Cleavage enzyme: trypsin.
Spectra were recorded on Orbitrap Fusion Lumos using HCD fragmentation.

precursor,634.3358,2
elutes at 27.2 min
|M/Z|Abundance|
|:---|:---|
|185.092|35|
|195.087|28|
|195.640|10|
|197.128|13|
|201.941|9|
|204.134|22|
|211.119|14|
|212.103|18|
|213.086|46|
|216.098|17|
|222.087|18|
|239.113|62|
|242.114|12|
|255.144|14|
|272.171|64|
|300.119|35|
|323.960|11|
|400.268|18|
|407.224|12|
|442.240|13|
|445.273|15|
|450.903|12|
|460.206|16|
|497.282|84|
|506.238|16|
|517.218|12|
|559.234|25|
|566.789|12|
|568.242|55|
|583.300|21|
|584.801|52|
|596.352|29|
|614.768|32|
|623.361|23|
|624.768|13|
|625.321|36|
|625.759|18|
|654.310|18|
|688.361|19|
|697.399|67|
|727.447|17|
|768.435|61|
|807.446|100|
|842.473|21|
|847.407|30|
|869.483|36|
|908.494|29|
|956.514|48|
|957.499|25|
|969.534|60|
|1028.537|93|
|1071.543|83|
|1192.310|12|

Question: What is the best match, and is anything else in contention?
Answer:
1. VPDSTATVPQPR: 99%

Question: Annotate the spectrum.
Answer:
mz,ion
497.28,y4
1071.54,y10
697.40,y6
272.17,y2
768.44,y7
584.80,y11++
956.51,y9
869.48,y8
300.12,int(PDS)
596.35,y5
654.31,b7-H2O
255.14,y2-NH3
197.13,b2

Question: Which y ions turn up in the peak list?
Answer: y2, y4, y5, y6, y7, y8, y9, y10 and y11.